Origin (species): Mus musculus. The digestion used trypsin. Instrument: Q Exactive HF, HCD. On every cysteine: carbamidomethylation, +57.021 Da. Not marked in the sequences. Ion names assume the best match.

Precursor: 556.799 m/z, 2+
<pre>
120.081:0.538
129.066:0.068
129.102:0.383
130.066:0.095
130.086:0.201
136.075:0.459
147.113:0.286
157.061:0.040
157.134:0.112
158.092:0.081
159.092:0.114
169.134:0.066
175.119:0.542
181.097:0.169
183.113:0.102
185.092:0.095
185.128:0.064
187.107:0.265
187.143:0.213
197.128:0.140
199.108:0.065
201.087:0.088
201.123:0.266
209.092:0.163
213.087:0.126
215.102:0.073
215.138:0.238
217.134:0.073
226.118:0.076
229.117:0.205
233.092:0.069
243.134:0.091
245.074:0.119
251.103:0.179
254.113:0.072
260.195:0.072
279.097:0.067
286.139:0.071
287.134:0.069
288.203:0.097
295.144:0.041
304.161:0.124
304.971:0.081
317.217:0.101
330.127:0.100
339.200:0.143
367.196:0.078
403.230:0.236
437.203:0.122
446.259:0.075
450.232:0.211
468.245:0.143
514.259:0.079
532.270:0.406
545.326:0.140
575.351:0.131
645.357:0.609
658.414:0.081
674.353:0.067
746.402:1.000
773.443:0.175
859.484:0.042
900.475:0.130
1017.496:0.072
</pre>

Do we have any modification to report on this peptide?
Yes. Reportable: cyclisation to pyroglutamate on the N-terminus.

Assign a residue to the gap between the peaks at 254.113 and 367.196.
A difference of 113.083 is observed; it matches leucine or isoleucine (L/I), residue mass 113.084.

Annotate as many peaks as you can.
{"y6": 746.40, "y5": 645.36, "y1": 175.12, "y4": 532.27, "y3": 403.23, "b5-H2O": 450.23, "a4": 339.20, "b5": 468.25, "y2": 304.16, "y1-NH3": 158.09, "y4-H2O": 514.26, "b4": 367.20, "a3": 226.12, "b3": 254.11, "y2-NH3": 287.13, "y7": 859.48}

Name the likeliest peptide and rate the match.
(-17.03)-QAALTLEVER
Certainty: high

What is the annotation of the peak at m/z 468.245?
The m/z 468.245 peak is b5, meaning the first 5 residues (QAALT), charge 1+.

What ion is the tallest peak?
For m/z 746.402, the assignment is y6: the last 6 residues (TLEVER), charge 1+.

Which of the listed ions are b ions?
b3, b4 and b5.